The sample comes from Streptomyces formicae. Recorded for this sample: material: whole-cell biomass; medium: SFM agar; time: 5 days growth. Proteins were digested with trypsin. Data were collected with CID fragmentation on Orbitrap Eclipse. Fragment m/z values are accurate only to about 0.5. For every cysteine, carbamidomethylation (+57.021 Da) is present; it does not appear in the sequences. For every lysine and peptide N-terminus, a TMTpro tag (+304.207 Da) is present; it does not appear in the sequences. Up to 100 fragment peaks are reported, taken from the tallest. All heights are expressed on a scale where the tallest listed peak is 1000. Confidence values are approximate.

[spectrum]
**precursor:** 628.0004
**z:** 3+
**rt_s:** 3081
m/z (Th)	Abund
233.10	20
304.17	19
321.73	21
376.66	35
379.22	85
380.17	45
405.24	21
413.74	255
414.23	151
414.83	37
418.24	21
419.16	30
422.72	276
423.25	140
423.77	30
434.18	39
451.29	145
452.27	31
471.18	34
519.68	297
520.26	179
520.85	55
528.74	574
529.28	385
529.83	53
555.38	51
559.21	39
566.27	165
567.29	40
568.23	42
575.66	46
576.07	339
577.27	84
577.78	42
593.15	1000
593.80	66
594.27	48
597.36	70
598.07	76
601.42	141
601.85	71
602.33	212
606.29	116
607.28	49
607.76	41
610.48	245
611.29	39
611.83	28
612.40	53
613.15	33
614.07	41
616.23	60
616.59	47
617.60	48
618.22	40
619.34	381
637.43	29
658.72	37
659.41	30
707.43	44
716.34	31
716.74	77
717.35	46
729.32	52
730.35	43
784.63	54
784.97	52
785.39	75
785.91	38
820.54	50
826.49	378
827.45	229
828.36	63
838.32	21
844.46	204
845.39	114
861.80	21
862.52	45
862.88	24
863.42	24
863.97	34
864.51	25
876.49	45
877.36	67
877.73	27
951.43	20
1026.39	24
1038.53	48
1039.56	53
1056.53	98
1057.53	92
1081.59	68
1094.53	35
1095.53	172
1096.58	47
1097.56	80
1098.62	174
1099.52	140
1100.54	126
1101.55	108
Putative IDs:
1. LHSSDPDPYDK (very high)
Precursor mass error: +1.5 ppm
Backbone bonds with an ion: 6 of 10
Organism: Streptomyces formicae
Precursor neutral mass: 1880.979 Da
Assignments: y4^2 or b5-H2O^2 = 413.74, b1 = 418.24, b5^2 = 422.72, y1 = 451.29, y1 iso1 = 452.27, y6^2 or b7-H2O^2 = 519.68, b7^2 = 528.74, b2 = 555.38, y2 = 566.27, y2 iso1 = 567.29, y4 = 826.49, y4 iso1 = 827.45, b5 = 844.46, b5 iso1 = 845.39, b7 = 1056.53